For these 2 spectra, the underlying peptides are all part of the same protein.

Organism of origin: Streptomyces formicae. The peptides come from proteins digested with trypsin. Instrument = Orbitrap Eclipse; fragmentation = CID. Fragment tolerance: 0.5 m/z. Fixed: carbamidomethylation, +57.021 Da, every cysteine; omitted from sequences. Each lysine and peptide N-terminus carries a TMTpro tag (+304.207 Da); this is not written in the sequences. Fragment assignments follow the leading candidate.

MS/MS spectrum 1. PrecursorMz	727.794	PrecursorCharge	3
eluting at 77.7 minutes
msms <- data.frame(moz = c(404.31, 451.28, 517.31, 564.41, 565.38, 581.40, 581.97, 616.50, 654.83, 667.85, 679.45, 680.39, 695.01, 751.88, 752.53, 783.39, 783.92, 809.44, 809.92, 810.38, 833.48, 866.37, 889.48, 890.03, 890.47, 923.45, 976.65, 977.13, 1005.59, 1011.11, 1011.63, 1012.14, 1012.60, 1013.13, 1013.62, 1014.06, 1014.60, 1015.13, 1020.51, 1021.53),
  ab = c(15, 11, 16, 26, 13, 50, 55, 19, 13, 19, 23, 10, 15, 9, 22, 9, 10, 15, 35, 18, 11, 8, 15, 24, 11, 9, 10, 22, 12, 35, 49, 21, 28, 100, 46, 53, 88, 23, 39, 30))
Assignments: y1 +K at 451.28; y2 +L at 564.41; y3 +D at 679.45; y5 +ED at 923.45; y6 +P at 1020.51; y8++ +IK at 783.39; y9++ +V at 833.48; y10++ +L at 890.03; b1 +V at 404.31; b2 +L at 517.31; b3 +V at 616.50; b5++ +IK at 581.40; b8++ +PED at 751.88; b9++ +D at 809.92; b10++ +L at 866.37; y2 iso1 at 565.38; y3 iso1 at 680.39; y6 iso1 at 1021.53
Suggested sequence: VLVIKPEDDLK
ID confidence: confident, 99%

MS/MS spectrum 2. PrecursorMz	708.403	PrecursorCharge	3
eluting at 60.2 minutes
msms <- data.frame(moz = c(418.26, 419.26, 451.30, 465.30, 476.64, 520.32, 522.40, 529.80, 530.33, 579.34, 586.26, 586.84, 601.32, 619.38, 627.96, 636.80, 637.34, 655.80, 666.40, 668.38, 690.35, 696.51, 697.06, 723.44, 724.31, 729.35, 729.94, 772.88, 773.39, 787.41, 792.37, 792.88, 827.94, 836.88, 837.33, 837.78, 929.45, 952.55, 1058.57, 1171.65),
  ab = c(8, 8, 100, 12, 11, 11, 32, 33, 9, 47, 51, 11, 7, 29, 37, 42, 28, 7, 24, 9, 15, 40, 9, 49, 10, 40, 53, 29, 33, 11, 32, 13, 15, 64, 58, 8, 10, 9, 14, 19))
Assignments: y1 +K at 451.30; y2 +A at 522.40; y3 +G at 579.34; y4 +S at 666.40; y5 +G at 723.44; y7 +TQ at 952.55; b3 +VTN at 619.38; b5 +PA at 787.41; b7 +AA at 929.45; b7++ at 465.30; b8 +E at 1058.57; b8++ at 529.80; b9 +I at 1171.65; b9++ at 586.26; b10++ +T at 636.80; b12++ +QG at 729.35; b13++ +S at 773.39; b15++ +GA at 836.88; b3-H2O at 601.32; b10-H2O++ at 627.96; b14-H2O++ at 792.37; b15-H2O++ at 827.94; y5 iso1 at 724.31
Suggested sequence: VTNPAAAEITQGSGAK
ID confidence: confident, 99%

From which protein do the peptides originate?
PNPLA domain-containing protein (KY5_6746c, A0A291QJW7).

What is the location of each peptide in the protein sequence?
VTNPAAAEITQGSGAK (113-128), VLVIKPEDDLK (251-261).

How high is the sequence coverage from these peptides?
They cover 27 of 316 residues (9%).